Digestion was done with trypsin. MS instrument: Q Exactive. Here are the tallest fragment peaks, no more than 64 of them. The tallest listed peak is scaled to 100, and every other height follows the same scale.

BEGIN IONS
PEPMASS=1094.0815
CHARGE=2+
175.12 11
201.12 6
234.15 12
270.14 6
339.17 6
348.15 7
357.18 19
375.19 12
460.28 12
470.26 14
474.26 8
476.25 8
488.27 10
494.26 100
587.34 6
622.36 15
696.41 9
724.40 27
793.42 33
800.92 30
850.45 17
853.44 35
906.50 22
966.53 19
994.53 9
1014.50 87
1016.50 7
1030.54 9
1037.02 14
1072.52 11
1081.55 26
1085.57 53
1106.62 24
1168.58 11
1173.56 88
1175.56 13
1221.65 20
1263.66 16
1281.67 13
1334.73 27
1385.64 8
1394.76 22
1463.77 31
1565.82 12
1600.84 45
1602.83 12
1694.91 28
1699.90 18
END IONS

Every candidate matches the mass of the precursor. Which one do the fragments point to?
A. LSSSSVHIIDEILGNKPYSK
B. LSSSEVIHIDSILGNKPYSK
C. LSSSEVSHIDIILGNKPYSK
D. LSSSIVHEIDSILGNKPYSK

D fits best.

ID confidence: secure, 99%
Fragment matches:
m/z 201.12: b2
m/z 234.15: y2
m/z 270.14: b3-H2O
m/z 348.15: internal PYS
m/z 357.18: b4-H2O
m/z 375.19: b4
m/z 460.28: a5
m/z 470.26: b5-H2O
m/z 476.25: y4-H2O
m/z 488.27: b5
m/z 494.26: y4
m/z 587.34: b6
m/z 622.36: y5
m/z 696.41: a7
m/z 724.40: b7
m/z 793.42: y7
m/z 800.92: y14++
m/z 850.45: y15++
m/z 853.44: b8
m/z 906.50: y8
m/z 966.53: b9
m/z 1081.55: b10
m/z 1085.57: precursor-NH3++
m/z 1106.62: y10
m/z 1168.58: b11
m/z 1221.65: y11
m/z 1263.66: b12-H2O
m/z 1281.67: b12
m/z 1334.73: y12
m/z 1394.76: b13
m/z 1463.77: y13
m/z 1565.82: b15
m/z 1600.84: y14
m/z 1699.90: y15